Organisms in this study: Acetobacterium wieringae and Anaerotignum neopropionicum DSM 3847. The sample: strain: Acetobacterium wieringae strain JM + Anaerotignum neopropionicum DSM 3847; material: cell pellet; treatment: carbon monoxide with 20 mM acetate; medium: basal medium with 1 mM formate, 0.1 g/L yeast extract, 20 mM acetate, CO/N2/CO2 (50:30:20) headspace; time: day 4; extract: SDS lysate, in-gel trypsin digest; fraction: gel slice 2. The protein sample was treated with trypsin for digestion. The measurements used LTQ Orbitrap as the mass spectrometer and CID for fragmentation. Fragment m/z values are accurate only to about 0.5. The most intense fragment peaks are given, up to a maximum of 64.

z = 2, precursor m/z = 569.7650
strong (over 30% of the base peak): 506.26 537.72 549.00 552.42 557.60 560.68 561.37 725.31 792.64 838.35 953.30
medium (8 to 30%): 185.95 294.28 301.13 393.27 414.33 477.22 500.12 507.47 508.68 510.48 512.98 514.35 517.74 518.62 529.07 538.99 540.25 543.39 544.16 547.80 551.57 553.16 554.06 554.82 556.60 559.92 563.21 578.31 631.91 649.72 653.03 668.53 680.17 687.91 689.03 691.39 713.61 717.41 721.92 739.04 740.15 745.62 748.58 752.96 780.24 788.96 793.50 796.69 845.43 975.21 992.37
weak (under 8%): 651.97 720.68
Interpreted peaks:
  294.28 y2
  393.27 y3
  578.31 y5
  725.31 y6
  838.35 y7
  953.30 y8
  477.22 y8^2
  512.98 y9^2
  185.95 b2
  301.13 b3
  414.33 b4
  845.43 b8
  992.37 b9
  544.16 b5-NH3
  560.68 precursor-H2O^2
Potential peptides:
  NADLM[+15.9949]ANVM[+15.9949]K - 99%
Elemental formula: C45H79N13O17S2 | Calculated monoisotopic mass: 1137.5158 Da | Mass error: -0.3 ppm | Matched intensity: 32% | Bond coverage: 8 of 9 | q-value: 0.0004 | Observed mass: 1137.515 Da | Stretches of unproven order: A6-N7